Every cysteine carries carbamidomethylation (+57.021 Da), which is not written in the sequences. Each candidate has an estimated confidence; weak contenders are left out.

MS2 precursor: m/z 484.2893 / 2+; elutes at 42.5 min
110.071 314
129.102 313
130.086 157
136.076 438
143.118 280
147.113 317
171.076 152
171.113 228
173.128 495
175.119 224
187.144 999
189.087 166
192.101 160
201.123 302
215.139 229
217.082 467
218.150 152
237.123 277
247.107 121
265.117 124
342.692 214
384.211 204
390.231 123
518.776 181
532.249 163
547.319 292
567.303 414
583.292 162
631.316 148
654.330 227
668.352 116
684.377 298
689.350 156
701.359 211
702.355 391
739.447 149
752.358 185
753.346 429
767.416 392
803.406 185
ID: VAIHTLGTR
Est. probability: 99%
Mods: none
Elemental formula: C42H74N14O12
Mass error: +3.1 ppm
Matched intensity: 19%
Backbone bonds with an ion: 4 of 8
Order taken from the database: V1-A2, T5-T8
Peak labels:
  175.119 y1
  547.319 y5
  684.377 y6
  342.692 y6++
  171.113 b2
  390.231 y7-H2O++
  143.118 a2
  110.071 H immonium

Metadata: Proteins were digested with trypsin. The spectra come from Orbitrap Exploris 480, and fragmentation was by HCD.